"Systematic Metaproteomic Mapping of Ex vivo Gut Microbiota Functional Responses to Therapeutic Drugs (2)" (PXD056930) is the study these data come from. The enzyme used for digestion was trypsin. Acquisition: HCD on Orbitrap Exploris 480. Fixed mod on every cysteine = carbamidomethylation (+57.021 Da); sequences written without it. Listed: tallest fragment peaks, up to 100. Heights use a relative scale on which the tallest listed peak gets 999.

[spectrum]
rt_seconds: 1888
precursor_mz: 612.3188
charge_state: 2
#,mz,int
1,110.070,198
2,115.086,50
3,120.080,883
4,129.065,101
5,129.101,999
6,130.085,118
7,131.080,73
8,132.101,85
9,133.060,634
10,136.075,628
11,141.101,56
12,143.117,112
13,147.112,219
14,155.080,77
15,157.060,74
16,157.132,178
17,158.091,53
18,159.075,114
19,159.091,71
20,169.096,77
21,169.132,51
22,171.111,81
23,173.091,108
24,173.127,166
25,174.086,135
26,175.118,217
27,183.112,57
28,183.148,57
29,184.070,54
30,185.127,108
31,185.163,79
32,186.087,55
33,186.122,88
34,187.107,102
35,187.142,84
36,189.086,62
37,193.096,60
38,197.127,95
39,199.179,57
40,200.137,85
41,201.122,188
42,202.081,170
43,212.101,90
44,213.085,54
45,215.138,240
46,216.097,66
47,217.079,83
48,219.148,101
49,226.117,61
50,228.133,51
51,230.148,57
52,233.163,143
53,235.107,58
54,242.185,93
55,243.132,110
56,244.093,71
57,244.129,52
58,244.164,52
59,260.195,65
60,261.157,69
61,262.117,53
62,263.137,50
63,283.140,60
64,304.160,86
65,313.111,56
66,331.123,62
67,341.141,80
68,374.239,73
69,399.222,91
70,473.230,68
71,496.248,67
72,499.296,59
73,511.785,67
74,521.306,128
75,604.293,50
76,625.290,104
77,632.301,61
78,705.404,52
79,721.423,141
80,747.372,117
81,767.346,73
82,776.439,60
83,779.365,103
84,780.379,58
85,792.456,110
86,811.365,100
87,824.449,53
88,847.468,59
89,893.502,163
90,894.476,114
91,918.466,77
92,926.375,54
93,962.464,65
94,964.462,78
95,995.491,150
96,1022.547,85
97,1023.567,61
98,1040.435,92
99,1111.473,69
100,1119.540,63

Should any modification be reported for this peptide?
No, none to report.

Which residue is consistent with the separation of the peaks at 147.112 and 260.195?
The spacing of 113.083 matches leucine or isoleucine (L/I), whose residue mass is 113.084.

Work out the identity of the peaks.
147.112 is y1, 260.195 is y2, 374.239 is y3, 521.306 is y4, 721.423 is y6, 792.456 is y7, 893.502 is y8, 1022.547 is y9, 202.081 is b2, 331.123 is b3, 129.101 is y1-H2O, 130.085 is y1-NH3, 242.185 is y2-H2O, 184.070 is b2-H2O, 313.111 is b3-H2O, 174.086 is a2, 120.080 is imm(F)

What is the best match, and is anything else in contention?
NSETATVFNLK, very strong